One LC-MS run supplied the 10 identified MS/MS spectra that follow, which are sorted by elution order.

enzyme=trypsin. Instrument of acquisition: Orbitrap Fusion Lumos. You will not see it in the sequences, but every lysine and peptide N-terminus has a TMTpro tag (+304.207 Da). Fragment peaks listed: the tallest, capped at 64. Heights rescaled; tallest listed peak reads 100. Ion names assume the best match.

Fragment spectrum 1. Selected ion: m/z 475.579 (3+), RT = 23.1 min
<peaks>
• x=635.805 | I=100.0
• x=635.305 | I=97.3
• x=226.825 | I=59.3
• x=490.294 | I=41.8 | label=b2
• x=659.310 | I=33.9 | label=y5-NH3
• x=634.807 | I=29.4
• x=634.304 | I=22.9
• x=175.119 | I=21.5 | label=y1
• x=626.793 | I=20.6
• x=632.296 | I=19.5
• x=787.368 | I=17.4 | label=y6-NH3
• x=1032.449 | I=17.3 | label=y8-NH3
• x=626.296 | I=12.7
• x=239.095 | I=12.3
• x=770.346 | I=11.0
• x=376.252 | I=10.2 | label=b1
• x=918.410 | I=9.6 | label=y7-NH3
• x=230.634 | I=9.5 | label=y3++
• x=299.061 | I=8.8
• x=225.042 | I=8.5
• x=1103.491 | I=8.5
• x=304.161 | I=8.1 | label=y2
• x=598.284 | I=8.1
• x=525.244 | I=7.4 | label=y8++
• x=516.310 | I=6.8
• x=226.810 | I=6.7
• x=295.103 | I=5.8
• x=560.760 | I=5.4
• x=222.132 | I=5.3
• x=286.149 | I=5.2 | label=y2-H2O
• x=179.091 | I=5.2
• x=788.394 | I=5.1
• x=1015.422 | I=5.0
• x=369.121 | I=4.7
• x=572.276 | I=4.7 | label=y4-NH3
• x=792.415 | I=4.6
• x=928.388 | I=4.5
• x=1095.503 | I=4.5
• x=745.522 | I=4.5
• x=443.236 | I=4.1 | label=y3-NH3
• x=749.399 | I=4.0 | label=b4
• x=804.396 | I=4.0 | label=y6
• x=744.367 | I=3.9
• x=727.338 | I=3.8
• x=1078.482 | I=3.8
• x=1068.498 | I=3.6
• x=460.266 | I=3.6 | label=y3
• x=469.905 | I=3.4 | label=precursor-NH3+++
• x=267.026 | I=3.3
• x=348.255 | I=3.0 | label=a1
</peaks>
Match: ANMQSERER (prob. 99%)
Modified residues: only the fixed ones
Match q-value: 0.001

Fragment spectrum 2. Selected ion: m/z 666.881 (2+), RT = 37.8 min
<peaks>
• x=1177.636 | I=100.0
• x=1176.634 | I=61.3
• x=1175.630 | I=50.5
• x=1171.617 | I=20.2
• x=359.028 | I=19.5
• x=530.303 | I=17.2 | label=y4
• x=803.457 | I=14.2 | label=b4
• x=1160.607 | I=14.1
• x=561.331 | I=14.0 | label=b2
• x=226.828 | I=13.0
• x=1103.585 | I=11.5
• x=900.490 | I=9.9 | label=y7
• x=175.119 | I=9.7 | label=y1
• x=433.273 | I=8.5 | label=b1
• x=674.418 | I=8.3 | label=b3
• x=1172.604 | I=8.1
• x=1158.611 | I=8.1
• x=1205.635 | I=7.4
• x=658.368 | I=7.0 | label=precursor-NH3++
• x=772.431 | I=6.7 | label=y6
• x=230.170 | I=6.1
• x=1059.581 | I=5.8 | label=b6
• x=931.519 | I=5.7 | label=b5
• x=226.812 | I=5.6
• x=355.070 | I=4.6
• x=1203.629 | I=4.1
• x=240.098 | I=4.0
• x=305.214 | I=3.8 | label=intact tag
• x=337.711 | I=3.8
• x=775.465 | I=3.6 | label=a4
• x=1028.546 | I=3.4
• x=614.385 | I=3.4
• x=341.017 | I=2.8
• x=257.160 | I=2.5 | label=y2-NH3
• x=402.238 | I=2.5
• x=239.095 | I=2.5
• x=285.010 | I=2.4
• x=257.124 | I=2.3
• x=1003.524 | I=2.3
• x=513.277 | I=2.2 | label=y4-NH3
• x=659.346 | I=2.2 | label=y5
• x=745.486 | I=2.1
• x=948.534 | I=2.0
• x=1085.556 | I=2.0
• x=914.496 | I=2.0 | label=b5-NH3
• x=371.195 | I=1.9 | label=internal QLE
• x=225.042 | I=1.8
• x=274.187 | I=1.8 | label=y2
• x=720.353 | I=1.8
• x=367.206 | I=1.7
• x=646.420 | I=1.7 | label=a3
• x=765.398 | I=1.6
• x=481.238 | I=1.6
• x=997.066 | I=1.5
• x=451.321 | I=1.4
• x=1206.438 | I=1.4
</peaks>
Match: QQLEQQVR (prob. 99%)
Modified residues: only the fixed ones
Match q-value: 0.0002

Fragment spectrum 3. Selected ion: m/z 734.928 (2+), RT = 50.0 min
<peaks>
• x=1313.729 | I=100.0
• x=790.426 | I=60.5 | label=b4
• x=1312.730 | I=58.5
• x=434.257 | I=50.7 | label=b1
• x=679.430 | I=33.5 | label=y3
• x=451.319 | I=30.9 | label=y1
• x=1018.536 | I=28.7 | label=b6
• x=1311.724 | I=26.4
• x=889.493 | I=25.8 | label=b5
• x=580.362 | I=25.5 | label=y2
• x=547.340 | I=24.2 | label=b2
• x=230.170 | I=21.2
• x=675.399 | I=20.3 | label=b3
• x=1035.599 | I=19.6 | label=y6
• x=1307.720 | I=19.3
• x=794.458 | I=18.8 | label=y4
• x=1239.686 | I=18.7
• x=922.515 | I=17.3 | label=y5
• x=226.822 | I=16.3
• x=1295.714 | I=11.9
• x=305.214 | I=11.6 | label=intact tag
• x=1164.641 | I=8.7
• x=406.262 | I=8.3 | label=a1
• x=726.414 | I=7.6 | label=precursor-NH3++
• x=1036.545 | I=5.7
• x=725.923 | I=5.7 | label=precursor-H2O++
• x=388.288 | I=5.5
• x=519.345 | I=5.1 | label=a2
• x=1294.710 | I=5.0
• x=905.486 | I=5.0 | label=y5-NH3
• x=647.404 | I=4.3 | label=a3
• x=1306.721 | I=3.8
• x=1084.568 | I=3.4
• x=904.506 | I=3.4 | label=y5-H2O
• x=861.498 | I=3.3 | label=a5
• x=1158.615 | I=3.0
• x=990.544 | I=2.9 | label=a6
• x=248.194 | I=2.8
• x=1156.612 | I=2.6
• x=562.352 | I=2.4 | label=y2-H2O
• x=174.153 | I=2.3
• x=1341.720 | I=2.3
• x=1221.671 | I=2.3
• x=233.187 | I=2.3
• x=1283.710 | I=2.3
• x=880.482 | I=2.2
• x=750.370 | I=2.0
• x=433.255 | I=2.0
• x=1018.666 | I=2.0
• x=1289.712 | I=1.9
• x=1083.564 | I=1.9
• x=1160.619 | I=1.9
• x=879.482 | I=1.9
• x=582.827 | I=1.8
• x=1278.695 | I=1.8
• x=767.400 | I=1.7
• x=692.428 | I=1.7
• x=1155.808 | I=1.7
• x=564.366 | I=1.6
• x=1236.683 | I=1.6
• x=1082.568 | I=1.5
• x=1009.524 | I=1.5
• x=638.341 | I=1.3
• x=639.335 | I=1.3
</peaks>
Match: EIQDVEK (prob. 99%)
Modified residues: only the fixed ones
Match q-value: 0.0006

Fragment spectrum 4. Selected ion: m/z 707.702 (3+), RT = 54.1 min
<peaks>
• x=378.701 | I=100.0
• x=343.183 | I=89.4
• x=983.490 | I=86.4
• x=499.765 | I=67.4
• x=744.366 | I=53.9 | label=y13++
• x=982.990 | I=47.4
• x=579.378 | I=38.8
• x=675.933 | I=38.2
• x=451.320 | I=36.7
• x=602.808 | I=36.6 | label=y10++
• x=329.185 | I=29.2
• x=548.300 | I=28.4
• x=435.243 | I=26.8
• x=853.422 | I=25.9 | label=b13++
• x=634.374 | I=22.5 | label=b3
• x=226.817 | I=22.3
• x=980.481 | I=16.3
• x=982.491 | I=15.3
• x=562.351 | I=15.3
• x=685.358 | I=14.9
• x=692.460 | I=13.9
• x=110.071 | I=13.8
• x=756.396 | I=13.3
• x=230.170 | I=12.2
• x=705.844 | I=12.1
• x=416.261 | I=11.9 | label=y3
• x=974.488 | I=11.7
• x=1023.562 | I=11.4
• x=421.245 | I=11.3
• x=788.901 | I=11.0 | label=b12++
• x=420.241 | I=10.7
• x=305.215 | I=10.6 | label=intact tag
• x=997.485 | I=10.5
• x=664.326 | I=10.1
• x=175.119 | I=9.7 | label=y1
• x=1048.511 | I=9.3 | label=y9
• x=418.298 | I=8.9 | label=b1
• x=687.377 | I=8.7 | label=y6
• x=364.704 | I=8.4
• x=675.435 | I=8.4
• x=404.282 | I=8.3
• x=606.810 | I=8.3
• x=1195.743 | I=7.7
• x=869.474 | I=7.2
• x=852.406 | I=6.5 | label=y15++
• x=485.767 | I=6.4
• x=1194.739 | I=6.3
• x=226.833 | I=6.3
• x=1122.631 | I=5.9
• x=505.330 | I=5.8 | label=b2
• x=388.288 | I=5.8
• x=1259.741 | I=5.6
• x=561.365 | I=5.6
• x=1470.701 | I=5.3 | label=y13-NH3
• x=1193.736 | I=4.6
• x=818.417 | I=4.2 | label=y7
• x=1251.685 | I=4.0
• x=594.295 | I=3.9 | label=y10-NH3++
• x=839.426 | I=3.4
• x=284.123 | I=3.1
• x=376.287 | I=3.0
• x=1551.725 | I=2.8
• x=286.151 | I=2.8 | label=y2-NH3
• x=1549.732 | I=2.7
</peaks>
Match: LSEPADRETMAAELQR (prob. 99%)
Modified residues: only the fixed ones
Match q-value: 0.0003
Probably mixed in: DAGHAIEVDDTIQK/3 at m/z 707.39, with y1 451.320, b3 548.300, y2 579.378, b4 685.358, y3 692.460, b5 756.396, b6 869.474, y6 1023.562, y7 1122.631

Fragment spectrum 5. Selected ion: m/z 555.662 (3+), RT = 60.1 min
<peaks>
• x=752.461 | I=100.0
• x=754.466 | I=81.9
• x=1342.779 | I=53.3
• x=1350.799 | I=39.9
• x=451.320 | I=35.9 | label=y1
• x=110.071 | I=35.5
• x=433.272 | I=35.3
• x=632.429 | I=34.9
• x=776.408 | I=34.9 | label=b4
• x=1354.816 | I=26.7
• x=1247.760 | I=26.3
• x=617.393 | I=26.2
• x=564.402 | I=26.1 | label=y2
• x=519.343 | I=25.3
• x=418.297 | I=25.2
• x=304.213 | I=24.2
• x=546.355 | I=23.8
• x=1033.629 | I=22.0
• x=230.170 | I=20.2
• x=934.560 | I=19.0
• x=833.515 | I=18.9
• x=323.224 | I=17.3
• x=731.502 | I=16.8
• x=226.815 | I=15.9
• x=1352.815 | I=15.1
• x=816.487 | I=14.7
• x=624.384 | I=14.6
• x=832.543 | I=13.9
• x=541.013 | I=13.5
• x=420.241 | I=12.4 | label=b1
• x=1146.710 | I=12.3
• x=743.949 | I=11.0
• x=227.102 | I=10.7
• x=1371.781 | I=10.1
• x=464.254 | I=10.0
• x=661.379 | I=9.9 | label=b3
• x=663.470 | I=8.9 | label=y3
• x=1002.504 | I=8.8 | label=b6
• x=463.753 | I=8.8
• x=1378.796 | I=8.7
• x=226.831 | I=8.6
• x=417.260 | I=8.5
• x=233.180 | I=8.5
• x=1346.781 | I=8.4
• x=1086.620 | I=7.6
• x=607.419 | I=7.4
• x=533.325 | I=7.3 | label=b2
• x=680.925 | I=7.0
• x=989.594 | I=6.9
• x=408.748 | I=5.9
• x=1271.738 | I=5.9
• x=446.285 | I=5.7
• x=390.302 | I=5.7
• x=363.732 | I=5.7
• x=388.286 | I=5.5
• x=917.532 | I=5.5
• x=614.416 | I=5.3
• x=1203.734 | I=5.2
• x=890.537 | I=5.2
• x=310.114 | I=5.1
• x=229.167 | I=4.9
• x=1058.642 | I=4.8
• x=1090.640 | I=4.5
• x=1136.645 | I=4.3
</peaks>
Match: DIQDPEVIK (prob. 90%)
Modified residues: only the fixed ones
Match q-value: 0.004

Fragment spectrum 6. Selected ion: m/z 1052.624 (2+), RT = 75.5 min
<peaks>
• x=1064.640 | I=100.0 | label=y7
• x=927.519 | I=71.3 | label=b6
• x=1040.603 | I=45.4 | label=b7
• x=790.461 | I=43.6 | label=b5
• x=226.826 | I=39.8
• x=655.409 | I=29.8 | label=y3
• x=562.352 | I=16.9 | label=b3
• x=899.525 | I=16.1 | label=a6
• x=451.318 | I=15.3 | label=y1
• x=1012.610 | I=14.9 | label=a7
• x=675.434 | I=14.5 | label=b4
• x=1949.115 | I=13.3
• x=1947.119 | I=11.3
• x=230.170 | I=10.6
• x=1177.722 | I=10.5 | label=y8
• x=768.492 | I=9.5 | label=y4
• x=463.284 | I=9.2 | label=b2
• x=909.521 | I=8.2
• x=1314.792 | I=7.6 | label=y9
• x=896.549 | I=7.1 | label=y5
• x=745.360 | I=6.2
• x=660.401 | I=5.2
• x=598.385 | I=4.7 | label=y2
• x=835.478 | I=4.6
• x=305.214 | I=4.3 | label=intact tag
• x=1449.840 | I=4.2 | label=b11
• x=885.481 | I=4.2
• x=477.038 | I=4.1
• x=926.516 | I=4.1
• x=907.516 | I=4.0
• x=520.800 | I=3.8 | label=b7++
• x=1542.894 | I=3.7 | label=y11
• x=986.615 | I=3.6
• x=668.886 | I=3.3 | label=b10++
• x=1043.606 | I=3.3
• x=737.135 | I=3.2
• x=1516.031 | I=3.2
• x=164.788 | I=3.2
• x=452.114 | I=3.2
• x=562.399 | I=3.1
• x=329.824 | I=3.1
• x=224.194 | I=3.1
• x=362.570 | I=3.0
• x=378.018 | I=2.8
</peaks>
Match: GTVIDHIPAQIGFK (prob. 99%)
Modified residues: only the fixed ones
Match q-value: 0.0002

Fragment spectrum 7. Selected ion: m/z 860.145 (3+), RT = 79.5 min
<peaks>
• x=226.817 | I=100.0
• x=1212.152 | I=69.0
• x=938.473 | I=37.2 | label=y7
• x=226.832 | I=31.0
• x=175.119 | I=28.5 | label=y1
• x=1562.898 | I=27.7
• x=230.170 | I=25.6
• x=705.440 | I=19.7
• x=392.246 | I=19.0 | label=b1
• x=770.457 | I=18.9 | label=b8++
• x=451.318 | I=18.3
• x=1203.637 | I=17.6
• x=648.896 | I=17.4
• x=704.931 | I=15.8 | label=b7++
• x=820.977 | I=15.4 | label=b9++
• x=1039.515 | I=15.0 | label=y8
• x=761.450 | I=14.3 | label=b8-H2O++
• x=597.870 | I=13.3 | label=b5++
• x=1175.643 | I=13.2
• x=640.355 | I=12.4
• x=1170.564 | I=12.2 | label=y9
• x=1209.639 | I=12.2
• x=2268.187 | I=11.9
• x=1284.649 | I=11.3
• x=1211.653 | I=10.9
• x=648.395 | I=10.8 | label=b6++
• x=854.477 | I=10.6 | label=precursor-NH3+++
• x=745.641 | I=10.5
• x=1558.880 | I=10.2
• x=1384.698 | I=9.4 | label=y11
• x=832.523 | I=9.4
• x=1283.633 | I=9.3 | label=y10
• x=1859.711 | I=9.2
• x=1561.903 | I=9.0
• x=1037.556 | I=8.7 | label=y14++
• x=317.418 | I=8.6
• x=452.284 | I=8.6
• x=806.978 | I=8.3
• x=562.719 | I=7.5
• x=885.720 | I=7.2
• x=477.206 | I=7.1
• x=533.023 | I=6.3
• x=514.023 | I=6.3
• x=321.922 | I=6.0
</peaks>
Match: SIKEQTLMTPYLQFDR (prob. 99%)
Modified residues: only the fixed ones
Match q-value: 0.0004

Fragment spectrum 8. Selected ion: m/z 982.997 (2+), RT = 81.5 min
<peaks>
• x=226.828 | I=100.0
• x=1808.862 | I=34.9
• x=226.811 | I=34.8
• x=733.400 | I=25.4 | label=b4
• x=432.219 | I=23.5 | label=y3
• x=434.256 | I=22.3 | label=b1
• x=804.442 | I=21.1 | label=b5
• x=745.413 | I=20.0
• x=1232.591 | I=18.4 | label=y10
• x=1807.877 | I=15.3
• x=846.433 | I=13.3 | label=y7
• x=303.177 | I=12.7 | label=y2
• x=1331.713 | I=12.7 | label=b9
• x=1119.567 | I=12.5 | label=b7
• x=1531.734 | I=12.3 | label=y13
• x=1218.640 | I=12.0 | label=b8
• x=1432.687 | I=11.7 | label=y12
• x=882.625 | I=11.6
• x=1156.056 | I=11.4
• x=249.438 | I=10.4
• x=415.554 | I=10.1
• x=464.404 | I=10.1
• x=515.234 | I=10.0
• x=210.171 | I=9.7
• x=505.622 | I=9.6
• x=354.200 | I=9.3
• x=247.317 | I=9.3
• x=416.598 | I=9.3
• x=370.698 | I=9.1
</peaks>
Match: EVAEAWEVLSDEQR (prob. 99%)
Modified residues: only the fixed ones
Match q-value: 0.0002

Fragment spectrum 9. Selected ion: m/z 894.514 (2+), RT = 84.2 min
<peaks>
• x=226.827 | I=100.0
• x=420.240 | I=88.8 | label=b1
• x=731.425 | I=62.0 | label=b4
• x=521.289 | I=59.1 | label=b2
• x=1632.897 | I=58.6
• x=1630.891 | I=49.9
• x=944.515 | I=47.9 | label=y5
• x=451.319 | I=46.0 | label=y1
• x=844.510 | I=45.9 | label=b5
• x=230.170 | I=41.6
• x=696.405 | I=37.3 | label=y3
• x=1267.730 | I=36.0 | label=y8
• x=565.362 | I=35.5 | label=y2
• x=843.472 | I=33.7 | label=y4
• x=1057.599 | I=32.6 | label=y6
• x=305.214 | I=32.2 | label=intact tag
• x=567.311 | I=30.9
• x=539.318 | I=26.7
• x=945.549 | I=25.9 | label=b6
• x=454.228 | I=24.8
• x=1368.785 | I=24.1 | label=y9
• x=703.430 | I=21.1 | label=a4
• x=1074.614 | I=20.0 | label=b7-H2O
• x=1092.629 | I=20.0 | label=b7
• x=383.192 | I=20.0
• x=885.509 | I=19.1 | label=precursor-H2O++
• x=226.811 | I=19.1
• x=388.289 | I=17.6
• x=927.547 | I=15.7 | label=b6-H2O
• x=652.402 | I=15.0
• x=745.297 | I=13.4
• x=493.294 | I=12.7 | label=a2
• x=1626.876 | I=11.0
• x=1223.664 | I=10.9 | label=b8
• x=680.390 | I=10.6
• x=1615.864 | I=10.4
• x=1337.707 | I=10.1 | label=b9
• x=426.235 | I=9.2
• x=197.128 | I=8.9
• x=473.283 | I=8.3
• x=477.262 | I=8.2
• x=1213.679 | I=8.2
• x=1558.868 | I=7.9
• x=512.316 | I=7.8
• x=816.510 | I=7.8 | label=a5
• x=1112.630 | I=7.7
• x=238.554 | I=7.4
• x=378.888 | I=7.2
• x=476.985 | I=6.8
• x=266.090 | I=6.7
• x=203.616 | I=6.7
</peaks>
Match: DTPILTFMNK (prob. 99%)
Modified residues: only the fixed ones
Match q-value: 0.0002

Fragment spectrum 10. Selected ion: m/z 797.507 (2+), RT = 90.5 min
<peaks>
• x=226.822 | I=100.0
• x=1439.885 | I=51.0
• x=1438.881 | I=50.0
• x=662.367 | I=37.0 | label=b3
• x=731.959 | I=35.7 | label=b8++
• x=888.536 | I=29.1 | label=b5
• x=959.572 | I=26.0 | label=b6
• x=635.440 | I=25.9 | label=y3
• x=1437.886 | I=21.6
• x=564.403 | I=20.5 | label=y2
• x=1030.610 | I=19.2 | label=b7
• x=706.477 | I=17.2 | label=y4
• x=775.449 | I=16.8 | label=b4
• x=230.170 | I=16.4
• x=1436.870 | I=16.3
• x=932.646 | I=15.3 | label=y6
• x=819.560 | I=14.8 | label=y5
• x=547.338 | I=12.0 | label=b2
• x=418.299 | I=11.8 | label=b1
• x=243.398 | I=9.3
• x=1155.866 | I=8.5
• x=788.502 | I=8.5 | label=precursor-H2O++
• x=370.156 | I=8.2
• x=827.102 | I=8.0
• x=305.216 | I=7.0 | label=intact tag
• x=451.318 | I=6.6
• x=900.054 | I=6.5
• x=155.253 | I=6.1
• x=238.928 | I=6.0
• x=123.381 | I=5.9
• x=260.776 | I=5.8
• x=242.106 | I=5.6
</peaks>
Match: LEDLLAAKL (prob. 99%)
Modified residues: only the fixed ones
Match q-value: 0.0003